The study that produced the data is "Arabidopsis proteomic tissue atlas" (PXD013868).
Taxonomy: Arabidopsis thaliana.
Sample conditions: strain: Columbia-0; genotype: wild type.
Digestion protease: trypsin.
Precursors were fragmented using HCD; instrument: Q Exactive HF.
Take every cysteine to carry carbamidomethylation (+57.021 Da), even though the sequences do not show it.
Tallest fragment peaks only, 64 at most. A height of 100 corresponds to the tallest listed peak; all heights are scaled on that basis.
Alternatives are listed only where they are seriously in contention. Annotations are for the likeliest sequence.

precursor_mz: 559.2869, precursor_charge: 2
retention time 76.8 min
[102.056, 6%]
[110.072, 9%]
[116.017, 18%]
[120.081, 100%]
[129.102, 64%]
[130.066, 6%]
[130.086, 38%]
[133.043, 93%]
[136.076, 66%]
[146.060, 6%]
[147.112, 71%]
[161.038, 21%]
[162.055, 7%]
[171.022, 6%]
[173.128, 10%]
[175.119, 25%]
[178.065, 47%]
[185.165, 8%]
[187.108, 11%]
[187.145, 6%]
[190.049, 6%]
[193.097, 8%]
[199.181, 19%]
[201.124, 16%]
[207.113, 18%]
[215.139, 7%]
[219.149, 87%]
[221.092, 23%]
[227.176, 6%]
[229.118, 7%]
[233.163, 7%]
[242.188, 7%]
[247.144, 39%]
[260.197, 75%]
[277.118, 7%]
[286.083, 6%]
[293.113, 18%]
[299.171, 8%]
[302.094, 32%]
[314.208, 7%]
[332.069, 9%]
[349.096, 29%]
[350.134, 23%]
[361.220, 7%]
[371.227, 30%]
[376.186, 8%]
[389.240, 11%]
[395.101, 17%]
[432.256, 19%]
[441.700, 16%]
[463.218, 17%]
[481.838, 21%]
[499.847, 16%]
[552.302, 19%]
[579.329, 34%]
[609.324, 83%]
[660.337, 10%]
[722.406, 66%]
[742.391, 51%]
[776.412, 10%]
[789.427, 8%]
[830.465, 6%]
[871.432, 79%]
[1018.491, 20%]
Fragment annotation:
ion	m/z
y1 +R	175.119
y3 +SV	361.220
y4 +A	432.256
y5 +F	579.329
y6 +Y	742.391
y7 +E	871.432
y8 +F	1018.491
b2 +VF	247.144
b3 +E	376.186
a2	219.149
imm(E)	102.056
imm(F)	120.081
imm(Y)	136.076
Interpretation: VFEYFASVR, 99%
Formula: C54H76N12O14 | Precursor mass error: -1.0 ppm | Explained intensity: 33% | Bond coverage: 7 of 8 | Observed mass: 1116.559 Da | Residues the ladder does not order: S7-V8